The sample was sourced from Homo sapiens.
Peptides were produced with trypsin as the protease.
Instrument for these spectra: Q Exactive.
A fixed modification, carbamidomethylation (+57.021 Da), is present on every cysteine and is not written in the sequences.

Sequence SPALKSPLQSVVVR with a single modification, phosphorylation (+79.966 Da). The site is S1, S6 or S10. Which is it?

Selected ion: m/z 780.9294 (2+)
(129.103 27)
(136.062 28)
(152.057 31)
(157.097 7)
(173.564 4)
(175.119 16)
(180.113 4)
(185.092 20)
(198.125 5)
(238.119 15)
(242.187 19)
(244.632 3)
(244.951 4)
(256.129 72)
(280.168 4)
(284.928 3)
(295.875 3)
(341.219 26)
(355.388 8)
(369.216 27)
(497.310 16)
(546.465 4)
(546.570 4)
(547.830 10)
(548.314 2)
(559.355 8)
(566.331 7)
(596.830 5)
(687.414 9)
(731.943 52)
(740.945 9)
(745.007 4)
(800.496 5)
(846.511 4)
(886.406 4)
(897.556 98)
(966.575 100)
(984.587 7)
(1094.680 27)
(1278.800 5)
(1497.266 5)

Looking at y5+ at 559.355, y6+ at 687.414 and y8+ at 897.556, the match is with S6, not with S10. The ions b2+ at 185.092, b3+ at 256.129 and b4+ at 369.216 fit S6 and not S1. The answer is S6, corresponding to SPALKS(ph)PLQSVVVR.

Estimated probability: 99%
Matched peaks: a2+ (157.097), y1+ (175.119), b2+ (185.092), b3-H2O+ (238.119), int. LK (242.187), b3+ (256.129), a4+ (341.219), b4+ (369.216), b5+ (497.310), y10-H3PO4++ (547.830), y5+ (559.355), b6-H3PO4+ (566.331), y10++ (596.830), y6+ (687.414), prec-H3PO4++ (731.943), y7+ (800.496), y8+ (897.556), y9-H3PO4+ (966.575), y10-H3PO4+ (1094.680), y12-H3PO4+ (1278.800)